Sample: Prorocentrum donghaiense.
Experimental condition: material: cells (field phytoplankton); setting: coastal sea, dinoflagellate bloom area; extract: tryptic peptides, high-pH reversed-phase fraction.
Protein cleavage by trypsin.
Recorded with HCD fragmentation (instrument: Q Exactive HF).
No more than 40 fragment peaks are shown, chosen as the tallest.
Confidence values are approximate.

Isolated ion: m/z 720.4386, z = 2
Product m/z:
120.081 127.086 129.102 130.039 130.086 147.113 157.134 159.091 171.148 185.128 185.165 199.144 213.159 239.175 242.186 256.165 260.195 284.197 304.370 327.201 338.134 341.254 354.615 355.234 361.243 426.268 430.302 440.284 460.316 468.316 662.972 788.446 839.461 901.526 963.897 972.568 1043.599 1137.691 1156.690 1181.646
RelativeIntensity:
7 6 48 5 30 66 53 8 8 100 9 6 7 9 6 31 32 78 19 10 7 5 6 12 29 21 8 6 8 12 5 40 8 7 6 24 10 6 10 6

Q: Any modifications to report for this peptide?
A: No reportable modification.

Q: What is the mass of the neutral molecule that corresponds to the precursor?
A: It is 1438.863 Da, since (m/z − 1.00728) × 2 gives that value.

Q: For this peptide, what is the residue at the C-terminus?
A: That is lysine (K).

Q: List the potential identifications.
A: AIVLAALGDGVVTLK [90%]

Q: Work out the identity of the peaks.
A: {"y1": 147.113, "y2": 260.195, "y3": 361.243, "y4": 460.316, "y8": 788.446, "y9": 901.526, "y10": 972.568, "y11": 1043.599, "y12": 1156.690, "b2": 185.128, "b3": 284.197, "b5": 468.316, "y1-H2O": 129.102, "y1-NH3": 130.086, "y2-H2O": 242.186, "a2": 157.134, "int(VV-CO)": 171.148, "int(IV-CO)": 185.165, "int(VV)": 199.144, "int(IV)": 213.159, "int(LAA)": 256.165, "int(VLAA)": 355.234}